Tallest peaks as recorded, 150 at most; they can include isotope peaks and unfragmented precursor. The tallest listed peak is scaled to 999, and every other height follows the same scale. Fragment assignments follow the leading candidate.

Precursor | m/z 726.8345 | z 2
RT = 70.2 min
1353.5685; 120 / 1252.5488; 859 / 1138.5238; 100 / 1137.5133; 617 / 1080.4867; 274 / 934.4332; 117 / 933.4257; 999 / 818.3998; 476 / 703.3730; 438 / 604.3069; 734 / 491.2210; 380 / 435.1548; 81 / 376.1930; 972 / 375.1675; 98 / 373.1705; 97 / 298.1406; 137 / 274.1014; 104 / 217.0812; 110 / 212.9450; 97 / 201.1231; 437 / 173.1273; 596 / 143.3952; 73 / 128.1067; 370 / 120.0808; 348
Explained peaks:
120.0808	F immonium
173.1273	a2
201.1231	b2
217.0812	int(TD)
274.1014	int(TDG)
298.1406	b3-H2O
373.1705	b4
376.1930	y4
491.2210	y5
604.3069	y6
703.3730	y7
818.3998	y8
933.4257	y9
934.4332	y9 iso1
1080.4867	y10
1137.5133	y11
1138.5238	y11 iso1
1252.5488	y12
What it could be: {"VTDGFDDVIDGSGR": "99%"}
Mods: none | Molecular formula: C60H93N17O25 | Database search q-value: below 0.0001 | Measured neutral mass: 1451.654 Da | Residues the ladder does not order: V1-T2, G11-R14

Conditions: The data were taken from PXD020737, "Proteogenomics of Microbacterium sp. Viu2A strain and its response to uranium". Material from Microbacterium sp. was analysed. Sample conditions: strain: Viu2A. Proteolytic enzyme: trypsin. MS/MS acquired on Q Exactive HF.